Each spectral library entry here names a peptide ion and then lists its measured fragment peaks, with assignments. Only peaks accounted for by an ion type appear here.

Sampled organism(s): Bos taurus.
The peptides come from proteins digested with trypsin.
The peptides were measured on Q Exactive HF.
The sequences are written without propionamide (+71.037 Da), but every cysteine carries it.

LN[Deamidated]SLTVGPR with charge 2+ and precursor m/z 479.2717
86.097[100%] [Imm-L/I], 529.309[35%] [y5], 729.422[33%] [y7], 70.066[31%] [Imm-P], 229.118[27%] [b2], 201.123[24%] [a2], 72.081[22%] [Imm-V], 329.192[18%] [y3], 428.262[17%] [y4], 175.119[10%] [y1],
316.150[10%] [b3], 844.451[10%] [y8], 356.210[9%] [y7-H2O++], 298.139[8%] [b3-H2O], 642.391[7%] [y6], 74.060[6%] [Imm-T], 272.170[4%] [y2]
Assignment confidence: 99%

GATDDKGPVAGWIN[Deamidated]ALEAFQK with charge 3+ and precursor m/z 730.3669
159.092[100%] [Imm-W], 921.468[98%] [y8], 969.464[53%] [b11], 1034.552[36%] [y9], 1155.544[32%] [b12], 735.405[31%] [y6], 806.441[31%] [y7], 622.319[31%] [y5], 493.277[28%] [y4], 422.240[23%] [y3],
841.405[23%] [b9], 244.109[18%] [GW internal], 912.440[17%] [b10], 275.172[12%] [y2], 216.115[12%] [GW-CO internal], 155.082[12%] [GP internal], 951.457[12%] [b11-H2O], 258.145[11%] [y2-NH3], 645.288[11%] [b7], 315.143[9%] [AGW internal],
300.154[9%] [IN[Deamidated]A internal], 276.134[9%] [FQ internal], 578.270[8%] [b12++], 268.165[8%] [PVA internal], 257.161[8%] [y2-H2O], 229.118[8%] [IN[Deamidated] internal], 904.443[8%] [y8-NH3], 314.172[7%] [ALE internal]
Assignment confidence: 99%